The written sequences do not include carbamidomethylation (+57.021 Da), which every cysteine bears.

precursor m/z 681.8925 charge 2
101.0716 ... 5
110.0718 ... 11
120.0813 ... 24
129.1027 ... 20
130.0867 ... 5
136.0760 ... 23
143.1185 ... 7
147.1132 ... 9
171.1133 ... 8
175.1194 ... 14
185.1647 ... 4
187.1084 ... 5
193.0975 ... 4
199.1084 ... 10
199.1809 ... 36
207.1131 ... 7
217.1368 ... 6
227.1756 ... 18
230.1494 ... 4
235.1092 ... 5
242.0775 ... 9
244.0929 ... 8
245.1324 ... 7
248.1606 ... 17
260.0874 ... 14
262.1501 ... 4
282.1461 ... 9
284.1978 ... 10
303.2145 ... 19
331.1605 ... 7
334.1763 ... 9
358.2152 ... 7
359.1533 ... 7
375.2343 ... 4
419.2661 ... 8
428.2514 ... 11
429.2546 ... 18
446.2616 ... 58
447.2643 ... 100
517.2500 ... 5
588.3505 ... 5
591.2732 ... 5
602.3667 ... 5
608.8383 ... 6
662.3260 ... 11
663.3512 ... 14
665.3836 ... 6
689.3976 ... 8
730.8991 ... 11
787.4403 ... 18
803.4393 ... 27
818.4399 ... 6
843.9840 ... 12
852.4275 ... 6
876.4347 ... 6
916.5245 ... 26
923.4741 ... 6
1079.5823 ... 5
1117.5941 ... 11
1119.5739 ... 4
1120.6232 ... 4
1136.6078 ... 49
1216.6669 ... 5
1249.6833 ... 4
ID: ILGYLNTNVLSR (secure, 99%)
Formula: C61H103N17O18
Precursor error: +2.7 ppm
Backbone bonds with an ion: 10 of 11
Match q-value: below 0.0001
Source protein: Sodium-dependent neutral amino acid transporter SLC6A17 (SLC6A17, Q9H1V8)
Protein positions: 374-385
Species: Homo sapiens
Neutral mass: 1361.770 Da
Ions assigned:
y1+ 175.12
y2+ 262.15
y3+ 375.23
y5+ 588.35
y6+ 689.40
y7+ 803.44
y8+ 916.52
y9+ 1079.58
y10+ 1136.61
y11+ 1249.68
b2+ 227.18
b3+ 284.20
b4+ 447.26
y3-NH3+ 358.22
y10-NH3+ 1119.57
b4-H2O+ 429.25
a2+ 199.18
a4+ 419.27
internal LG-CO 143.12
internal LG 171.11
internal LGY 334.18
internal TNVL 428.25
imm Y 136.08

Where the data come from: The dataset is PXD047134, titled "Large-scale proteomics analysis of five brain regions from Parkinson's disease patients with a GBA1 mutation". The origin of the sample is Homo sapiens. Recorded for this sample: material: brain tissue; clinical group: idiopathic Parkinson's disease. The protein sample was treated with trypsin for digestion. Mass spectrometer Q Exactive HF, fragmentation HCD.